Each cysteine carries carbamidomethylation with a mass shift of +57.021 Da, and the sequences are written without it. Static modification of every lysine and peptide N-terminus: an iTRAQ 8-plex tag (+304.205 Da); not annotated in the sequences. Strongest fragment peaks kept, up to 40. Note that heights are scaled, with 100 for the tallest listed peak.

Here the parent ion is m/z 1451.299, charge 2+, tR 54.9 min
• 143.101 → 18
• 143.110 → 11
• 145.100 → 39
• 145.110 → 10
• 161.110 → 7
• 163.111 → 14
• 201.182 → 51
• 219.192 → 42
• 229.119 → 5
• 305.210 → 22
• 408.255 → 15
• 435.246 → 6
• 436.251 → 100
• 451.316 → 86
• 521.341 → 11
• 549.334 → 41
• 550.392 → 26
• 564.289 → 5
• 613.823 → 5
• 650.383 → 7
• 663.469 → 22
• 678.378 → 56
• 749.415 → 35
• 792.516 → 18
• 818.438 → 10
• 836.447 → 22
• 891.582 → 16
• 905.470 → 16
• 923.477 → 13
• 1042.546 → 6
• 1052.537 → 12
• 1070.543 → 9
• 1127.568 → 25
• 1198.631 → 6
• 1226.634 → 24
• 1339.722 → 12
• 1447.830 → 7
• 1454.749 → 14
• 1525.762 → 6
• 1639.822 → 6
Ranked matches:
1. MIEASSFGVLDANSANVVELVK (99%)
Calculated mass: 2900.5779 Da
Intensity explained: 75%
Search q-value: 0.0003
Measured neutral mass: 2900.583 Da
Order not shown by the fragments: S14-V17
Fragment ions: 229.119 = LD internal, 305.210 = intact tag, 408.255 = a1, 436.251 = b1, 451.316 = y1, 521.341 = a2, 549.334 = b2, 550.392 = y2, 650.383 = a3, 663.469 = y3, 678.378 = b3, 749.415 = b4, 792.516 = y4, 818.438 = b5-H2O, 836.447 = b5, 891.582 = y5, 905.470 = b6-H2O, 923.477 = b6, 1042.546 = a7, 1052.537 = b7-H2O, 1070.543 = b7, 1127.568 = b8, 1226.634 = b9, 1339.722 = b10, 1447.830 = y11, 1454.749 = b11, 1525.762 = b12, 1639.822 = b13

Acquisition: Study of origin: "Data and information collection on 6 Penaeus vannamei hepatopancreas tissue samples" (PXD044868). organism=Penaeus vannamei. The sample: material: hepatopancreas; treatment: white spot syndrome virus infection; time: 12 h post infection. Cleaved with trypsin. The mass spectrometer was Q Exactive HF.